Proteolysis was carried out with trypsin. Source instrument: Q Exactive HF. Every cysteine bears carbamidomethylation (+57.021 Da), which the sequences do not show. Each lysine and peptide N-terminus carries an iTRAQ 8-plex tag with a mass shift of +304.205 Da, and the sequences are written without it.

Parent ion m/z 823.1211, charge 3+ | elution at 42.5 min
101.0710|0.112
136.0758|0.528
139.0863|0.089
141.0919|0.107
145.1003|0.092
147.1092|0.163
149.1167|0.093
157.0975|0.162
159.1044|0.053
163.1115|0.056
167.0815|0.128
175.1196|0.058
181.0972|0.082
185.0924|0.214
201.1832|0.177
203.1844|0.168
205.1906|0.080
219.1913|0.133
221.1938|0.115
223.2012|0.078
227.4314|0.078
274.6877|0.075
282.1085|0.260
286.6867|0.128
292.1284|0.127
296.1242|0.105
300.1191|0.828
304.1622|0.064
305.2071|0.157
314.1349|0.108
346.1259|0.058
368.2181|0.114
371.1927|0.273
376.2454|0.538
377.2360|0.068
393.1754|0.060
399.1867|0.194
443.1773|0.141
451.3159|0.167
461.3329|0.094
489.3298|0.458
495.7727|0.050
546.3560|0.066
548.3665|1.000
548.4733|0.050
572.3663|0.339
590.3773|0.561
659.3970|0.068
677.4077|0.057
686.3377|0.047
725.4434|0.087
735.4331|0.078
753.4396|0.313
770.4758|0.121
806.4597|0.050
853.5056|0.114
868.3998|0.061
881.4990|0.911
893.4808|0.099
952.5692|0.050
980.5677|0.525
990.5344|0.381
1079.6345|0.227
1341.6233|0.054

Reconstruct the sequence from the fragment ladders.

The precursor m/z of 823.1211 at charge 3+ translates to a neutral mass of 2466.341 Da.

y series | from C-terminus | start H2O + H+ (19.018):
y1 451.3159: +432.2981 = K(+304.21)
y2 548.3665: +97.0506 = P
y3 677.4077: +129.0412 = E
y4 806.4597: +129.0520 = E
y5 893.4808: +87.0211 = S
y6 990.5344: +97.0536 = P
Last y -> MH+ (whole peptide): 1476.81 = an unresolved gap

b ladder from the N-terminus, baseline proton = 1.007:
b1 376.2454: +375.2381 = A with the terminal +304.21
b2 489.3298: +113.0844 = L/I
b3 590.3773: +101.0475 = T
b4 753.4396: +163.0623 = Y
b5 881.4990: +128.0594 = Q
b6 980.5677: +99.0687 = V
b7 1079.6345: +99.0668 = V

Joining the ladders at b 1079.6345 and y 990.5344: 398.19 = an unresolved gap

Result: ALTYQVV[398.19 Da]PSEEPK, incomplete where a mass is shown. L = Leu or Ile.

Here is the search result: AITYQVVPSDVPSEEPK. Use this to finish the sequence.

The gap of 398.19 is PSDV, calculated 398.180.
Total: 2466.347 Da calculated, 2466.341 Da from the precursor.

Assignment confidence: secure
Identified fragments:
101.0710	imm. Q
136.0758	imm. Y
157.0975	int(PS-CO)
167.0815	int(PS-H2O)
185.0924	int(PS)
274.6877	y2²⁺
282.1085	int(PSD-H2O)
292.1284	int(YQ)
296.1242	int(PSE-H2O)
300.1191	int(PSD)
314.1349	int(PSE)
376.2454	b1
393.1754	int(TYQ)
399.1867	int(VPSD)
443.1773	int(PSEE)
451.3159	y1
461.3329	a2
489.3298	b2
495.7727	y6²⁺
548.3665	y2
572.3663	b3-H2O
590.3773	b3
659.3970	y3-H2O
677.4077	y3
725.4434	a4
735.4331	b4-H2O
753.4396	b4
806.4597	y4
853.5056	a5
881.4990	b5
893.4808	y5
952.5692	a6
980.5677	b6
990.5344	y6
1079.6345	b7